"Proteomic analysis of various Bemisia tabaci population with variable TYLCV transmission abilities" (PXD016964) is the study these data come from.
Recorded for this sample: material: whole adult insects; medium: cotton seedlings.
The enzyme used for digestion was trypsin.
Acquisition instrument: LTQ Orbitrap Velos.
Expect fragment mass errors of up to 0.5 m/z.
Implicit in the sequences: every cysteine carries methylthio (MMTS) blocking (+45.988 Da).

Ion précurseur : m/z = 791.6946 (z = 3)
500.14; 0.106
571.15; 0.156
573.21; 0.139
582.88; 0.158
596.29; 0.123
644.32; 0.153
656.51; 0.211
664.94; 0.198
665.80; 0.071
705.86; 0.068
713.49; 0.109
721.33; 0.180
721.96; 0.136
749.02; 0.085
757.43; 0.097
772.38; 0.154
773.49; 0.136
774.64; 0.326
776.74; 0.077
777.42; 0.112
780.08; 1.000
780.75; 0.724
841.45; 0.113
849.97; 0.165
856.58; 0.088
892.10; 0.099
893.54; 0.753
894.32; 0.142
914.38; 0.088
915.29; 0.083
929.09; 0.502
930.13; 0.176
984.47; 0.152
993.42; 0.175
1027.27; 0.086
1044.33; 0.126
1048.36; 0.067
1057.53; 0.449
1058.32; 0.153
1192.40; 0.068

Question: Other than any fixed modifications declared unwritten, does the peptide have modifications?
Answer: No, nothing to report.

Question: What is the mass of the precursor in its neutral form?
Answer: Computed: 2372.062 Da. Method: (m/z − 1.00728) × 3.

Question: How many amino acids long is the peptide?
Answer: 21 residues long.

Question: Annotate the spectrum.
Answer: 573.21 -> y5; 644.32 -> y6; 772.38 -> y7; 1044.33 -> y10; 664.94 -> y12²⁺; 721.33 -> y13²⁺; 849.97 -> y15²⁺; 893.54 -> y16²⁺; 929.09 -> y17²⁺; 993.42 -> y18²⁺; 1057.53 -> y19²⁺; 776.74 -> y14-H2O²⁺; 500.14 -> b4-NH3; 571.15 -> b5-NH3; 914.38 -> b8-H2O; 582.88 -> b10-H2O²⁺; 713.49 -> b12-H2O²⁺; 856.58 -> b15-H2O²⁺; 596.29 -> y11²⁺ or y16³⁺

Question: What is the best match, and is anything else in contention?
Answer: QMEQASQELHFNSAQASSHSR (very high, 99%)

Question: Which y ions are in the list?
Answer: y5, y6, y7, y10, y12, y13, y15, y16, y17, y18 and y19.

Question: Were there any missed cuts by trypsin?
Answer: No missed sites.